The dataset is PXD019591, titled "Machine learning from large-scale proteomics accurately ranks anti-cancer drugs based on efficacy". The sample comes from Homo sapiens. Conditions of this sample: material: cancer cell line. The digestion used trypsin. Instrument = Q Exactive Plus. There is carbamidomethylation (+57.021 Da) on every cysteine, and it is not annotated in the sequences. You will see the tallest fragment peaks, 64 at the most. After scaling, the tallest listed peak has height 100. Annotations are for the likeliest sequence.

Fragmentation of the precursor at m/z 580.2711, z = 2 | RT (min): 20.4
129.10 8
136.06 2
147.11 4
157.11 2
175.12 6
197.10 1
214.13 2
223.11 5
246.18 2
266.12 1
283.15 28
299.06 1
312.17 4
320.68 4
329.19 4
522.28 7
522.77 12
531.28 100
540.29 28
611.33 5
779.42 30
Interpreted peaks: 175.12 y1; 329.19 y3; 611.33 y6; 779.42 y8; 214.13 b2; 157.11 y1-H2O; 312.17 y3-NH3; 197.10 b2-NH3; 283.15 b3-H3PO4; 531.28 parent-H3PO4++
Assignment: RGS(+79.97)PAPANPGR, probability 90%; or RGS(+79.97)PAAPNPGR, probability 5%
Modified residues: phosphorylation on S3 | Calculated monoisotopic mass: 1158.5295 Da | Share of listed intensity explained: 71% | Bond coverage: 5 of 10 | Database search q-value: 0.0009 | From protein: Ribosomal protein S6 kinase alpha-4 (RPS6KA4, O75676) | Taxon: Homo sapiens | Residues whose order the peaks leave open: R1-G2, P4-A5, P6-N8, P9-G10